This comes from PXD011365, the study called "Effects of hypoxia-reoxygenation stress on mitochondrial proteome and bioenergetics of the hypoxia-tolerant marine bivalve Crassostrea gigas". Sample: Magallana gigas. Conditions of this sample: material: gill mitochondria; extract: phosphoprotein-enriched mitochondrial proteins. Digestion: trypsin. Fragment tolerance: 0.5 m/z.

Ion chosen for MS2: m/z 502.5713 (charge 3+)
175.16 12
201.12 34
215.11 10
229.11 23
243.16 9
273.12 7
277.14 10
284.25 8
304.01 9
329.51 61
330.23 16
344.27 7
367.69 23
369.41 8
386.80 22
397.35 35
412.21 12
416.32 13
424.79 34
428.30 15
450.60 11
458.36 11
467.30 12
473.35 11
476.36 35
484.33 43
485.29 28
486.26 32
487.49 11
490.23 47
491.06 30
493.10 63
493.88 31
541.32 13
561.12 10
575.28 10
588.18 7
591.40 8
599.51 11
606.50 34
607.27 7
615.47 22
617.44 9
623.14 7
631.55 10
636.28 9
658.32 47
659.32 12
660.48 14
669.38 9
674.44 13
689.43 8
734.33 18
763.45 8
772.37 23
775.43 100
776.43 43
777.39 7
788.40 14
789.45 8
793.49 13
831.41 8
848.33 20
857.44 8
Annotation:
175.16  y1
490.23  y3
561.12  y4
658.32  y5
772.37  y6
386.80  y6(2+)
615.47  y10(2+)
277.14  b2
493.10  b4
734.33  b6
367.69  b6(2+)
848.33  b7
424.79  b7(2+)
473.35  b8(2+)
588.18  b5-H2O
659.32  y5 iso1
Call: FESEIQNPAWER
Assignment confidence: 99%
Alternatives: n/a
Mods: none
Theoretical neutral mass: 1504.6947 Da
Error: -1.7 ppm
Share of listed intensity explained: 30%
Cleavages seen: 7 of 11
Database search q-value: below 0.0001
Precursor neutral mass: 1504.692 Da
Order not shown by the fragments: F1-E2, S3-E4, I5-Q6, W10-E11